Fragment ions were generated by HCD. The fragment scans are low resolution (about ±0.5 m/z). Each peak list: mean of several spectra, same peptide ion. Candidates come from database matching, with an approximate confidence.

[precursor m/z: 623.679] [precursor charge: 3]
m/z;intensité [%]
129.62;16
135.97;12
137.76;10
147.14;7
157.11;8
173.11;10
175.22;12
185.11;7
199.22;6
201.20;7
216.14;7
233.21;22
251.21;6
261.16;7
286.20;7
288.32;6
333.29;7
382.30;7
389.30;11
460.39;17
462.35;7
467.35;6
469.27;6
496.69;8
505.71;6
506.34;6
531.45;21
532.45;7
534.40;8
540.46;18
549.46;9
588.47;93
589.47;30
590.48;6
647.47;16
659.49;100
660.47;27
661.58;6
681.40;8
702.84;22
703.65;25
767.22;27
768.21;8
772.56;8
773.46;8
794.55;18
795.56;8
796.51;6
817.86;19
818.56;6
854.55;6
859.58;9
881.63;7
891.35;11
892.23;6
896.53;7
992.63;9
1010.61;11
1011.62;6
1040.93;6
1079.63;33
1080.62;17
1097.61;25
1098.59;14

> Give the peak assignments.
175.22 -> y1, 185.11 -> b2, 288.32 -> y2, 389.30 -> y3, 460.39 -> y4, 531.45 -> y5, 532.45 -> y5 iso1, 534.40 -> b5, 540.46 -> b10-H2O++, 549.46 -> b10++, 588.47 -> y6, 589.47 -> y6 iso1, 647.47 -> b6, 659.49 -> y7, 660.47 -> y7 iso1, 772.56 -> y8, 794.55 -> b7, 795.56 -> b7 iso1, 859.58 -> y9, 881.63 -> b8, 992.63 -> b9-H2O, 1010.61 -> b9, 1011.62 -> b9 iso1, 1079.63 -> b10-H2O, 1080.62 -> b10-H2O iso1, 1097.61 -> b10, 1098.59 -> b10 iso1

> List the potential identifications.
SPVIHLFSESIAGAATIR, probability 0.99

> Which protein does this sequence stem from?
ABC transporter C family MRP4 (MRP4, A7KVC2), residues 1122 to 1139.

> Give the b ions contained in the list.
b2, b5, b6, b7, b8, b9 and b10.

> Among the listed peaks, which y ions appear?
y1, y2, y3, y4, y5, y6, y7, y8 and y9.

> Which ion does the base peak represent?
Ion: y7. m/z: 659.49. Corresponds to the last 7 residues (AGAATIR), charge 1+.